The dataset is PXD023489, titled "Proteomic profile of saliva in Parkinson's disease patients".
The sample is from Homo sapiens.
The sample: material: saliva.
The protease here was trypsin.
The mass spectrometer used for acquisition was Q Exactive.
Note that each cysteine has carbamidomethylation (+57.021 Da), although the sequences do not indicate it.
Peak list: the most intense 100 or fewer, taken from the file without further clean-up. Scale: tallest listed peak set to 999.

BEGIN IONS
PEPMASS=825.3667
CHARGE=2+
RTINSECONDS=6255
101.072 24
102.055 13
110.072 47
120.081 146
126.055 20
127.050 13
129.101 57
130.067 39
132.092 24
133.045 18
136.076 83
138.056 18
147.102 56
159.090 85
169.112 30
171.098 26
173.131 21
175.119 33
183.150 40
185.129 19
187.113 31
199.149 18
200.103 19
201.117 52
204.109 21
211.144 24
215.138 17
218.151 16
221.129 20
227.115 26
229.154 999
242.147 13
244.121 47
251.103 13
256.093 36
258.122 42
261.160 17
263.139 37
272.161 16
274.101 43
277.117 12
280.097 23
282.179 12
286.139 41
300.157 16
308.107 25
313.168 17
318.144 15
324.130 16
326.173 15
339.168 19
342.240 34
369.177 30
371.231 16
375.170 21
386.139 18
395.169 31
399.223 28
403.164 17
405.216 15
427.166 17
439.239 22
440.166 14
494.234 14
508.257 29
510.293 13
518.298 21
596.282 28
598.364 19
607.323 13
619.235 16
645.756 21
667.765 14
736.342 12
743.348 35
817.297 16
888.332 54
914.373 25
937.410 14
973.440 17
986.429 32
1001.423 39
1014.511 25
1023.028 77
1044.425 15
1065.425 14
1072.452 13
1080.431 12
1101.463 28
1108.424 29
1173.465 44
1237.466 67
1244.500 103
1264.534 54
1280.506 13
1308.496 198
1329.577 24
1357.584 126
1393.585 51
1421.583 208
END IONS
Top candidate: GDTFSCM[Oxidation]VGHEALPL, 0.45
Precursor neutral mass: 1648.719 Da
Ions assigned: 229.154 is y2, 1421.583 is b13, 1308.496 is b12, 120.081 is imm. F, 1357.584 is b13-CH4SO, 1244.500 is b12-CH4SO, 1237.466 is b11, 1393.585 is a13, 110.072 is imm. H, 1173.465 is b11-CH4SO, 274.101 is b3, 256.093 is b3-H2O, 342.240 is y3, 395.169 is int(GHEA), 1108.424 is b10, 211.144 is y2-H2O, 645.756 is b12-H2O++, 185.129 is int(AL), 133.045 is imm. C(cam), 403.164 is b4-H2O, 619.235 is b11++, 324.130 is int(GHE), 1044.425 is b10-CH4SO, 1280.506 is a12, 102.055 is imm. E, 282.179 is int(ALP), 1080.431 is a10